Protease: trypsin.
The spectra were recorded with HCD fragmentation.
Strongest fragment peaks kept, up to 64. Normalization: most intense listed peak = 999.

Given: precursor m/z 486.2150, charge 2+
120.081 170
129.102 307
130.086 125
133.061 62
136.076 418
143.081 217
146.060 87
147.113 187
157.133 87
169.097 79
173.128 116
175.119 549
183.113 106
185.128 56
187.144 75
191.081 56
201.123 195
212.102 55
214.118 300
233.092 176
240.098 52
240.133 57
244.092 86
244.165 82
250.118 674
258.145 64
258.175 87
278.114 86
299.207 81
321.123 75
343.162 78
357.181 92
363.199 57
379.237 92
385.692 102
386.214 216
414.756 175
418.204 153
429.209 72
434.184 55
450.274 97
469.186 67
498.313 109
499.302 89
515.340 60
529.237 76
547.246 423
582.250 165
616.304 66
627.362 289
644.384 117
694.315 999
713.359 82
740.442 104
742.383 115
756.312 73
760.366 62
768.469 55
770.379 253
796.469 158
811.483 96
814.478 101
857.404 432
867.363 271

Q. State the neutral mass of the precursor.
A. It is 970.415 Da, since (m/z − 1.00728) × 2 gives that value.

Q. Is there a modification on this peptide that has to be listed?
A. No modifications to list.

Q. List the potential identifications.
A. NYFENER
Reliability: 90%
Close rivals: nothing close

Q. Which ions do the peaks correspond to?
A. 120.08: imm(F) | 136.08: imm(Y) | 175.12: y1 | 250.12: a2 | 278.11: b2 | 418.20: y3 | 529.24: y4-18 | 547.25: y4 | 694.32: y5

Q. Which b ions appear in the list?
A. b2.

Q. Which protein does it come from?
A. Poly [ADP-ribose] polymerase (PARP14, A0A2B4S157), residues 105 to 111.

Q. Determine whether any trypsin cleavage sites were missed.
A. None were missed.